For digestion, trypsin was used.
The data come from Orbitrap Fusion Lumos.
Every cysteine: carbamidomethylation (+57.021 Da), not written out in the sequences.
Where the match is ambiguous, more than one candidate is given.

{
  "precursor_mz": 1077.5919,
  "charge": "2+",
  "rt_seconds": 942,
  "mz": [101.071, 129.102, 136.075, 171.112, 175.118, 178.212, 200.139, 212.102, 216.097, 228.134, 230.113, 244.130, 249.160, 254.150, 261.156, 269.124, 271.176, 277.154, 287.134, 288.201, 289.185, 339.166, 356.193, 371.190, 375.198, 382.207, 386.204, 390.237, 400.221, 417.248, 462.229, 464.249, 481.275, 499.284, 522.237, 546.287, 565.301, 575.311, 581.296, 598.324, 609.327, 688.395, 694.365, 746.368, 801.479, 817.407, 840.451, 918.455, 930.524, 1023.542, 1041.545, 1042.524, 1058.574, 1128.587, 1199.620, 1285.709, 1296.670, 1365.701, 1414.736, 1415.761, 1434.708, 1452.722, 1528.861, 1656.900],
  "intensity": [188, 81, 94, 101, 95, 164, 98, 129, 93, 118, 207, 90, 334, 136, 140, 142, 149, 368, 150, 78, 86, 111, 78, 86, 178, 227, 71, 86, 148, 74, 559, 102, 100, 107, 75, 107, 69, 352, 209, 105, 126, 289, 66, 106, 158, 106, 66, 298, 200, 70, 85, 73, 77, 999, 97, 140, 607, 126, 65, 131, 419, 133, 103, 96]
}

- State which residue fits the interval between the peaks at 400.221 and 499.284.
  The spacing of 99.063 matches valine (V), whose residue mass is 99.068.

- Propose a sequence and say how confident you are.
  LGTQVQLENLQELLLSNNK (0.99)

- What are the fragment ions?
  261.156	y2
375.198	y3
462.229	y4
575.311	y5
688.395	y6
801.479	y7
930.524	y8
1058.574	y9
1285.709	y11
1414.736	y12
171.112	b2
400.221	b4
499.284	b5
129.102	y1-H2O
244.130	y2-NH3
1041.545	y9-NH3
254.150	b3-H2O
382.207	b4-H2O
481.275	b5-H2O
609.327	b6-H2O
269.124	internal GTQ-H2O
287.134	internal GTQ
356.193	internal QVQ
371.190	internal QLE
386.204	internal GTQV
101.071	imm(Q)